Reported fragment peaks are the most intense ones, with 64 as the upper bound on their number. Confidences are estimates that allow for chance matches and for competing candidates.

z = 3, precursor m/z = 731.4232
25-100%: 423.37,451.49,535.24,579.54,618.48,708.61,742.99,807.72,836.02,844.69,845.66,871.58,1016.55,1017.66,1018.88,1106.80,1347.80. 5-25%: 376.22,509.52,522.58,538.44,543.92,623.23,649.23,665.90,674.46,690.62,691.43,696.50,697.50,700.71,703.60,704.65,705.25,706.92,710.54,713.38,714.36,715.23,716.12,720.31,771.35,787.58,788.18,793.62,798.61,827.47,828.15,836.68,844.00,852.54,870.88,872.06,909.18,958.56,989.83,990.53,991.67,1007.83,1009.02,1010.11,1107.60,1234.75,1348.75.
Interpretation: (tmtpro)-AAFGGHLEAVEELLK(tmtpro) (0.95)
Formula: C88[13C]14H164N20[15N]4O28; Calculated monoisotopic mass: 2191.2498 Da; Intensity explained: 27%; Protein: IQ motif and ankyrin repeat domain-containing protein 1 (Iqank1, Q3TYL0); Location: 232-246; Species: Mus musculus; Neutral mass: 2191.248 Da; Order taken from the database: A2-G5, E8-L14
Explained peaks:
- 451.49: y1
- 1234.75: y8
- 1347.80: y9
- 674.46: y9++
- 742.99: y10++
- 909.18: y14++
- 376.22: b1
- 708.61: b5
- 423.37: b6++
- 958.56: b7
- 871.58: b14++
- 690.62: b5-H2O
- 827.47: b6-H2O
- 1348.75: y9 isotope

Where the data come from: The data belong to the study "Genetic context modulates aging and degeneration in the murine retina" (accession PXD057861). Biological source: Mus musculus. Cleaved with trypsin. Measured on Orbitrap Eclipse (CID). Fragment m/z values are accurate only to about 0.5.